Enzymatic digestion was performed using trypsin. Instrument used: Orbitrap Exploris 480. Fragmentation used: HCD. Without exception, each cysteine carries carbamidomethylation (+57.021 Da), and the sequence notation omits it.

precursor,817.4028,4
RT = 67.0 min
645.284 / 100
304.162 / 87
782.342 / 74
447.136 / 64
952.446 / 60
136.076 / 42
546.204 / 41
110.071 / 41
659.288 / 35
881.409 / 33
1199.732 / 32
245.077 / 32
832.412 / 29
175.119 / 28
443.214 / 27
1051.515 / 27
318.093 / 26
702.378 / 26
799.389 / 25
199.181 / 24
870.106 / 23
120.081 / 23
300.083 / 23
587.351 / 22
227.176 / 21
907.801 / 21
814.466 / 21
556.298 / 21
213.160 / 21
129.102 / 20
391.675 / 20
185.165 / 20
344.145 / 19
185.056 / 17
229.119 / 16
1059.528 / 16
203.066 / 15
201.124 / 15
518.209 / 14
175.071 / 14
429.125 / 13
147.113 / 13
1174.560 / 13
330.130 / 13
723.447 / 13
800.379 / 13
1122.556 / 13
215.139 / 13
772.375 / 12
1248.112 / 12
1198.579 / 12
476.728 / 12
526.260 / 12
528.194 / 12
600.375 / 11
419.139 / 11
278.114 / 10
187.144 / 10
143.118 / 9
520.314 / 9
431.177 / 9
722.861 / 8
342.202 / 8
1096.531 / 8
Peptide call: DSDEVLIVATTRPETMLGDTAVAVHPEDER (very high, 99%)
Modified residues: none
Calculated mass: 3265.5773 Da
Error: +1.5 ppm
Cleavages seen: 15 of 29
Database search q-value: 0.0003
Observed mass: 3265.582 Da
Peak assignments:
110.07,Imm-H
175.07,a2+
175.12,y1+
185.06,b2-H2O+
185.17,internal-VL-CO
199.18,internal-LI-CO
201.12,internal-EV-CO
203.07,b2+
213.16,internal-VL
227.18,internal-LI
229.12,internal-EV
245.08,internal-DE
300.08,b3-H2O+
304.16,y2+
318.09,b3+
342.20,internal-EVL
344.15,internal-DEV
391.68,y6++
419.14,a4+
429.13,b4-H2O+
431.18,internal-SDEV
447.14,b4+
476.73,y8++
518.21,a5+
526.26,y9++
528.19,b5-H2O+
546.20,b5+
645.28,y5+
659.29,b6+
772.38,b7+
782.34,y6+
799.39,y22+++
832.41,y23+++
870.11,y24+++
881.41,y7+
907.80,y25+++
952.45,y8+
1051.52,y9+
1122.56,y10+
1198.58,y22++
1248.11,y23++